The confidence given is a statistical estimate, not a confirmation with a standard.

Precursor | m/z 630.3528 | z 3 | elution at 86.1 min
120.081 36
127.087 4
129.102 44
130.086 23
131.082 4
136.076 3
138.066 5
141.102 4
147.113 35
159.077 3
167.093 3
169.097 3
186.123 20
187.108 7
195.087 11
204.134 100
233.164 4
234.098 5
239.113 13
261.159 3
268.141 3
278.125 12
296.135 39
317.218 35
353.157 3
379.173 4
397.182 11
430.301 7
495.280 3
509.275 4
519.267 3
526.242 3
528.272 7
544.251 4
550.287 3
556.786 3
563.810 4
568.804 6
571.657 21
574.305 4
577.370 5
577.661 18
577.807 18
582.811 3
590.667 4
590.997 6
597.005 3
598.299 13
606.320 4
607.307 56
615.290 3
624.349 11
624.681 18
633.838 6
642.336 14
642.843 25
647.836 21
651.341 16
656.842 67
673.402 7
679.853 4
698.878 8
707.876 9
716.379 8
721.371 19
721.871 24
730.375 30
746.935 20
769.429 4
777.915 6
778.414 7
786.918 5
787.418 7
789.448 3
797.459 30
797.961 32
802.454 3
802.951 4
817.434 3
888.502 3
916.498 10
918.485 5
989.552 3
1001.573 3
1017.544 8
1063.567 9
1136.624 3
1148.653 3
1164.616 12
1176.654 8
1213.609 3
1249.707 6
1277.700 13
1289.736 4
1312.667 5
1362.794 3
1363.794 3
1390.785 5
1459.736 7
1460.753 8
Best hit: TGHTFATRLNNVFIIGK, firm
Mods: none
Chemical formula: C86H137N25O23
Theoretical neutral mass: 1888.0319 Da
Error: +2.5 ppm
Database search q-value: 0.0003
Source protein: 40S ribosomal protein S4 (LOC113495374, A0A7E5VNH5)
Peptide ends: one end was not made by the enzyme
Order not fixed by the main ion series: T1-G2, T7-N10
Assignments:
- y2, 204.134
- b12++, 656.842
- b11++, 607.307
- y1-H2O, 129.102
- b3, 296.135
- immonium F, 120.081
- y1, 147.113
- y3, 317.218
- y14++ isotope, 797.961
- b13++, 730.375
- y14++, 797.459
- b13-H2O++ isotope, 721.871
- y1-NH3, 130.086
- b12-H2O++, 647.836
- y2-H2O, 186.123
- y13++, 746.935
- b13-H2O++, 721.371
- y15+++, 577.661
- precursor-NH3+++, 624.681
- b11-H2O++, 598.299
- HT internal, 239.113
- b3-H2O, 278.125
- b4, 397.182
- GH internal, 195.087
- precursor-H2O+++, 624.349
- y12++, 673.402
- y2-NH3, 187.108
- y4, 430.301
- b14-H2O++ isotope, 778.414
- b13, 1459.736
- b14++ isotope, 787.418
- b14-H2O++, 777.915
- y5, 577.370
- b12, 1312.667
- b14++, 786.918
- FI-CO internal, 233.164
- a2, 131.082
- b4-H2O, 379.173
- b5, 544.251
- b2, 159.077
- FI internal, 261.159
- b10++, 550.287
- GH-CO internal, 167.093
- a3, 268.141
- b11, 1213.609
- b6, 615.290
- b5-H2O, 526.242

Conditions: The sample was taken from Trichoplusia ni. Recorded for this sample: strain: High Five cells; material: purified recombinant human UBR4/KCMF1/CALM1 complex with copurified insect proteins; extract: HisTrap affinity and size-exclusion purification. Protein digestion was performed with trypsin. Precursors were fragmented using HCD; instrument: Orbitrap Exploris 480.